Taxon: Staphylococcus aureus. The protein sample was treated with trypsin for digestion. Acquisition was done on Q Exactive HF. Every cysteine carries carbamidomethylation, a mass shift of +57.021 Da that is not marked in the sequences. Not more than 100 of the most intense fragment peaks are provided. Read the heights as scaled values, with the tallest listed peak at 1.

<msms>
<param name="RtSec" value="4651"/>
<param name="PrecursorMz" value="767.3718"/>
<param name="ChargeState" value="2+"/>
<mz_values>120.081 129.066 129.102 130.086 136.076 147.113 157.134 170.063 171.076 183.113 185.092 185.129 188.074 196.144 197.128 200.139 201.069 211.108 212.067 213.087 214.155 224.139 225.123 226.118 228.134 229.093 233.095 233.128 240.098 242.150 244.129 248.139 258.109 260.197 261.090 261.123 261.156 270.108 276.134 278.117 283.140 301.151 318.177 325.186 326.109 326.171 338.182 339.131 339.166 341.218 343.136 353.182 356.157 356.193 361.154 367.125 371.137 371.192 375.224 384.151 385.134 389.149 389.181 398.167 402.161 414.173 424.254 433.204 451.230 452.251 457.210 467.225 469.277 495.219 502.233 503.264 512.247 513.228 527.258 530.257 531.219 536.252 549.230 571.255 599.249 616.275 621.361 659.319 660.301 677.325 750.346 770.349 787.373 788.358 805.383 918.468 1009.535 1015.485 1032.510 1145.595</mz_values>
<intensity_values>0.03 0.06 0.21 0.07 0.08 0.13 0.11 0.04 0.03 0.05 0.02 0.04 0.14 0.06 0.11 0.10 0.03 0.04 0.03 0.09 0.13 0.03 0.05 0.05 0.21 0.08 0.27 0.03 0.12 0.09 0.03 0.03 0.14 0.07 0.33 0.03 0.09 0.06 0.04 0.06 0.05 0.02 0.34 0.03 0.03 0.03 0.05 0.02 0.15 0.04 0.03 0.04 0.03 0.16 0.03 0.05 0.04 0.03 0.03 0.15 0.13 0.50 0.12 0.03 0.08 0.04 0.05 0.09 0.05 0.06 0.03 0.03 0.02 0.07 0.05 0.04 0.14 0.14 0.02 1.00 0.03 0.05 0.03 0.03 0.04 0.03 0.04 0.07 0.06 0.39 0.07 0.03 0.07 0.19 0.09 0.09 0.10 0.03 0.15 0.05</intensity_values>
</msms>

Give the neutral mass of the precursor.
Subtract 1.00728 from the m/z and multiply the result by 2: 1532.729 Da.

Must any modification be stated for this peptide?
Modifications to report: none.

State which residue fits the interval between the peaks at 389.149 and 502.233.
The observed gap, 113.084, agrees with the residue mass of leucine or isoleucine (L/I), 113.084.

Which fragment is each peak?
147.113 y1 +K
261.156 y2 +N
318.177 y3 +G
433.204 y4 +D
530.257 y5 +P
677.325 y6 +F
339.166 y6++
805.383 y7 +Q
918.468 y8 +I
1032.510 y9 +N
1145.595 y10 +I
261.090 b2 +ME
389.149 b3 +Q
502.233 b4 +I
616.275 b5 +N
129.102 y1-H2O
130.086 y1-NH3
244.129 y2-NH3
301.151 y3-NH3
512.247 y5-H2O
513.228 y5-NH3
659.319 y6-H2O
660.301 y6-NH3
787.373 y7-H2O
788.358 y7-NH3
1015.485 y9-NH3
371.137 b3-H2O
599.249 b5-NH3
233.095 a2
361.154 a3
185.092 internal PD-CO
200.139 internal IN-CO
213.087 internal PD
214.155 internal QI-CO
228.134 internal IN
240.098 internal EQ-H2O
242.150 internal QI
248.139 internal QF-CO
258.109 internal EQ
270.108 internal PDG
276.134 internal QF
341.218 internal INI
353.182 internal EQI-H2O
356.193 internal QIN
371.192 internal EQI
384.151 internal PDGN
469.277 internal QINI
503.264 internal NIQF
120.081 F immonium

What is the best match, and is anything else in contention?
MEQINIQFPDGNK
ID confidence: confident, 99%

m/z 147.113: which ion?
For m/z 147.113, the assignment is y1: the last residue (K), charge 1+.

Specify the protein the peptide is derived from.
Threonine--tRNA ligase (thrS, P67584), residues 1 to 13.